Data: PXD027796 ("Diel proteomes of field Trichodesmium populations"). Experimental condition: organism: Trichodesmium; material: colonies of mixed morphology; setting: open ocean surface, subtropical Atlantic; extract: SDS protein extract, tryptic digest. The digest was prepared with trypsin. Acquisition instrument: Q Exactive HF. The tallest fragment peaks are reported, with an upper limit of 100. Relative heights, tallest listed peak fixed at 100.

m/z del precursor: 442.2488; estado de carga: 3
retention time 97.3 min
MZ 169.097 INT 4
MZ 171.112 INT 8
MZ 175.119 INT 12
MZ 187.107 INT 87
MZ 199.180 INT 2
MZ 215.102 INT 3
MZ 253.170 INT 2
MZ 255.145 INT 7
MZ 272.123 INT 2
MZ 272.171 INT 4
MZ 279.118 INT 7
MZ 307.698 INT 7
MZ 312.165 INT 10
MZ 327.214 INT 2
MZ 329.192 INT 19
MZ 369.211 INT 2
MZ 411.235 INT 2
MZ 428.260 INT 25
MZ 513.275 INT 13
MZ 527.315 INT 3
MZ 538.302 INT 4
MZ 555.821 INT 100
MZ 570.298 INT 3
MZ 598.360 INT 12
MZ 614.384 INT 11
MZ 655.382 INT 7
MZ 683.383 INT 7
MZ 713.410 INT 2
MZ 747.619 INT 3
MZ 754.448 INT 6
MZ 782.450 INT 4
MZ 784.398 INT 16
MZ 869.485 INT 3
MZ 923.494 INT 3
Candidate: DVGLRADGIVGPR, 99%
Formula: C56H97N19O18
Calculated monoisotopic mass: 1323.7259 Da
Explained intensity: 78%
Backbone bonds with an ion: 8 of 12
Measured neutral mass: 1323.725 Da
Order not fixed by the main ion series: D1-V2, L4-D7
Peak annotations: y1 175.12 | y2 272.17 | y3 329.19 | y4 428.26 | y6 598.36 | y10^2 527.32 | y11^2 555.82 | b2 215.10 | b3 272.12 | b8 784.40 | y2-17 255.15 | y3-17 312.17 | y4-17 411.24 | a2 187.11 | internal GL 171.11 | internal GLR 327.21